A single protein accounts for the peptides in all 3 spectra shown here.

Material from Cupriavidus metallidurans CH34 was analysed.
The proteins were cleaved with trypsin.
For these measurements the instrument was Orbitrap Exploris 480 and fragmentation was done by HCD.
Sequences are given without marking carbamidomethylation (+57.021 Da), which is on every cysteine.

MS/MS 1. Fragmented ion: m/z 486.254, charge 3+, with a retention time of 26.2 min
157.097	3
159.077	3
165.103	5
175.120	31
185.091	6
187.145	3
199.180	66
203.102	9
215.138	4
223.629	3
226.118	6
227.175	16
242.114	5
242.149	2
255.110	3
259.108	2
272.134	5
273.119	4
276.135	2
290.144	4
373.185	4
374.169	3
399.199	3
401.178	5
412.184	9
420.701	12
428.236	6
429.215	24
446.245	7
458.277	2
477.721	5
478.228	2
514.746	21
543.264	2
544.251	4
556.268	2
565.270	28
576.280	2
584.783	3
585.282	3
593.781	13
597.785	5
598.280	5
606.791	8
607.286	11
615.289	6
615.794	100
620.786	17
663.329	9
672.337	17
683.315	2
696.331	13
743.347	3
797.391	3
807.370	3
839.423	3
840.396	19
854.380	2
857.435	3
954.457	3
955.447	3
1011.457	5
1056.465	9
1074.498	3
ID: LLTTGNPQADRDR
ID confidence: 0.99
Fragment annotation: int(TG) at 159.077, y1 at 175.120, int(TT-H2O) at 185.091, int(LT-CO) at 187.145, a2 at 199.180, int(TT) at 203.102, int(LT) at 215.138, y3^2 at 223.629, int(PQ) at 226.118, b2 at 227.175, y2-H2O at 272.134, y2-NH3 at 273.119, y2 at 290.144, int(TTGN) at 374.169, int(PQAD) at 412.184, y7-NH3^2 at 420.701, y3-H2O at 428.236, y7^2 at 429.215, y3 at 446.245, y8-NH3^2 at 477.721, y9^2 at 514.746, y4-H2O at 543.264, y4-NH3 at 544.251, y10-H2O^2 at 556.268, y10^2 at 565.270, y11-H2O^2 at 606.791, y11-NH3^2 at 607.286, y5-NH3 at 615.289, y11^2 at 615.794, y12-H2O^2 at 663.329, y12^2 at 672.337, int(PQADRD) at 683.315, y6-NH3 at 743.347, y7-NH3 at 840.396, y9-NH3 at 1011.457

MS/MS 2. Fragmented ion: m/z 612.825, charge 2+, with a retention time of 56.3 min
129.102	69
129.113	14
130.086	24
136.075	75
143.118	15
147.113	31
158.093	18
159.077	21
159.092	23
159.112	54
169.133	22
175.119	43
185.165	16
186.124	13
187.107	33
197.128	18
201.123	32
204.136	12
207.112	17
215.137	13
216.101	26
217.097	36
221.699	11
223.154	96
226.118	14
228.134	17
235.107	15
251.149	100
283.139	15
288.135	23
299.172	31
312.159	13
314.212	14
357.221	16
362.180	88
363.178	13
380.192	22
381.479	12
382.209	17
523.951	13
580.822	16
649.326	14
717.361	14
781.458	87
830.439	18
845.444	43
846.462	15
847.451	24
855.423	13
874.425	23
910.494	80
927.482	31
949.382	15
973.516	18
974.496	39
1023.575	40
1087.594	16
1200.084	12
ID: HLEPVIDM(+15.99)VR
ID confidence: 0.99
Fragment annotation: R immonium at 129.113, y1-NH3 at 158.093, y1 at 175.119, a2 at 223.154, b2 at 251.149, b3-H2O at 362.180, b3 at 380.192, parent-CH4SO^2 at 580.822, y5 at 649.326, y7-CH4SO at 781.458, y7 at 845.444, y8-CH4SO at 910.494, y8 at 974.496, y9-CH4SO at 1023.575, y9 at 1087.594

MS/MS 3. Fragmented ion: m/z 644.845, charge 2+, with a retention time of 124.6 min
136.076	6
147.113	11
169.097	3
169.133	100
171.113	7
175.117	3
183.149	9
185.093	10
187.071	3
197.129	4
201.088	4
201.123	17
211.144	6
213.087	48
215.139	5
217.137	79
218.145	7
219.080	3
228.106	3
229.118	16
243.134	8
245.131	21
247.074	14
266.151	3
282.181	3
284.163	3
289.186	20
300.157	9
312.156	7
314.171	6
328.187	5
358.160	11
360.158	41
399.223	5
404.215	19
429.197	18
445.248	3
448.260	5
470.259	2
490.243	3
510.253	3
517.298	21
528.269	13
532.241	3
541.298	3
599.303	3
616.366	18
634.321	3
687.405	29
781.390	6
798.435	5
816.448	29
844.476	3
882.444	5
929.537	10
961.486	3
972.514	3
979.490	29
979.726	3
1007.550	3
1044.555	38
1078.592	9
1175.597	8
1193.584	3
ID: LMDLEAVLDAAK
ID confidence: 0.99
Fragment annotation: y1 at 147.113, int(AV) at 171.113, int(DA) at 187.071, int(EA) at 201.088, y2-NH3 at 201.123, int(LE-CO) at 215.139, a2 at 217.137, int(MD-CO) at 219.080, int(DL) at 229.118, int(LE) at 243.134, b2 at 245.131, int(MD) at 247.074, y3 at 289.186, int(EAV) at 300.157, int(LEA) at 314.171, int(VLD) at 328.187, int(DLE) at 358.160, b3 at 360.158, int(AVLD) at 399.223, y4 at 404.215, int(DLEA) at 429.197, y5 at 517.298, y6 at 616.366, y7 at 687.405, y8-H2O at 798.435, y8 at 816.448, y9 at 929.537, y10 at 1044.555, y11 at 1175.597

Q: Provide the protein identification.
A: Biotin synthase (bioB, Q1LS73).

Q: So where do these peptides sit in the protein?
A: LMDLEAVLDAAK (103-114), HLEPVIDMVR (137-146), LLTTGNPQADRDR (318-330).

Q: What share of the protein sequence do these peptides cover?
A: 10% (35 of 345 residues).